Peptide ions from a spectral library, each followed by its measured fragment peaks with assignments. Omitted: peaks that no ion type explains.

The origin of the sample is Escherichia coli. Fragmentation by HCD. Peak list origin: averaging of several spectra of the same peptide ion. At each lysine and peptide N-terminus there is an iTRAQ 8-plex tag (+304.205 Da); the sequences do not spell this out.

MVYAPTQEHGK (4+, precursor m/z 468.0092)
-----
moz = 101.0715 int = 89 assignment = imm. Q
moz = 104.0534 int = 95 assignment = imm. M
moz = 110.0718 int = 436 assignment = imm. H
moz = 136.0760 int = 999 assignment = imm. Y
moz = 141.1027 int = 84 assignment = int(AP-CO)
moz = 169.0977 int = 33 assignment = int(AP)
moz = 171.1133 int = 64 assignment = int(PT-CO)
moz = 181.0975 int = 35 assignment = int(PT-H2O)
moz = 199.1079 int = 39 assignment = int(PT)
moz = 230.1140 int = 50 assignment = int(TQ)
moz = 267.1086 int = 33 assignment = int(EH)
moz = 305.2103 int = 148 assignment = whole tag
moz = 309.1562 int = 64 assignment = int(PTQ-H2O)
moz = 323.1992 int = 99 assignment = y3^2+
moz = 327.1666 int = 38 assignment = int(PTQ)
moz = 367.5381 int = 44 assignment = y7^3+
moz = 408.2563 int = 86 assignment = a1
moz = 436.2512 int = 579 assignment = b1
moz = 442.7478 int = 39 assignment = y5-H2O^2+
moz = 443.2415 int = 63 assignment = y5-NH3^2+
moz = 451.3158 int = 150 assignment = y1
moz = 456.2085 int = 41 assignment = int(PTQE)
moz = 502.2770 int = 98 assignment = y6^2+
moz = 507.3273 int = 70 assignment = a2
moz = 508.3376 int = 244 assignment = y2
moz = 535.3201 int = 339 assignment = b2
moz = 550.8033 int = 179 assignment = y7^2+
moz = 586.3217 int = 43 assignment = y8^2+
moz = 645.3978 int = 134 assignment = y3
moz = 698.3824 int = 95 assignment = b3
moz = 774.4431 int = 54 assignment = y4
-----
ID confidence: firm, 99%

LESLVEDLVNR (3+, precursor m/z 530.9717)
-----
moz = 102.0560 int = 381 assignment = imm. E
moz = 158.0935 int = 89 assignment = y1-NH3
moz = 173.1298 int = 133 assignment = int(SL-CO)
moz = 175.1202 int = 485 assignment = y1
moz = 185.1661 int = 106 assignment = int(LV-CO)
moz = 199.0727 int = 140 assignment = int(ES-H2O)
moz = 201.1247 int = 295 assignment = int(SL)
moz = 213.1612 int = 63 assignment = int(LV)
moz = 217.0833 int = 53 assignment = int(ES)
moz = 229.1192 int = 180 assignment = int(VE)
moz = 245.0781 int = 169 assignment = int(ED)
moz = 272.1369 int = 351 assignment = y2-NH3
moz = 289.1639 int = 331 assignment = y2
moz = 305.2114 int = 252 assignment = whole tag
moz = 388.2329 int = 436 assignment = y3
moz = 418.2967 int = 741 assignment = b1
moz = 501.3182 int = 758 assignment = y4
moz = 547.3408 int = 625 assignment = b2
moz = 634.3734 int = 999 assignment = b3
moz = 719.4635 int = 158 assignment = a4
moz = 727.3783 int = 135 assignment = y6-H2O
moz = 729.4462 int = 245 assignment = b4-H2O
moz = 745.3887 int = 939 assignment = y6
moz = 747.4611 int = 378 assignment = b4
moz = 844.4573 int = 440 assignment = y7
-----
ID confidence: firm, 99%

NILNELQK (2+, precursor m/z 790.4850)
-----
moz = 101.0718 int = 102 assignment = imm. Q
moz = 305.2106 int = 287 assignment = whole tag
moz = 357.1784 int = 71 assignment = int(LNE)
moz = 391.2589 int = 78 assignment = a1
moz = 419.2546 int = 999 assignment = b1
moz = 451.3175 int = 527 assignment = y1
moz = 504.3437 int = 237 assignment = a2
moz = 532.3393 int = 496 assignment = b2
moz = 562.3497 int = 84 assignment = y2-NH3
moz = 579.3761 int = 87 assignment = y2
moz = 645.4241 int = 256 assignment = b3
moz = 692.4635 int = 111 assignment = y3
moz = 759.4700 int = 177 assignment = b4
moz = 781.9724 int = 66 assignment = precursor-NH3^2+
moz = 888.5123 int = 268 assignment = b5
moz = 935.5485 int = 126 assignment = y5
moz = 1001.5955 int = 149 assignment = b6
moz = 1048.6289 int = 126 assignment = y6
moz = 1129.6509 int = 104 assignment = b7
-----
ID confidence: firm, 99%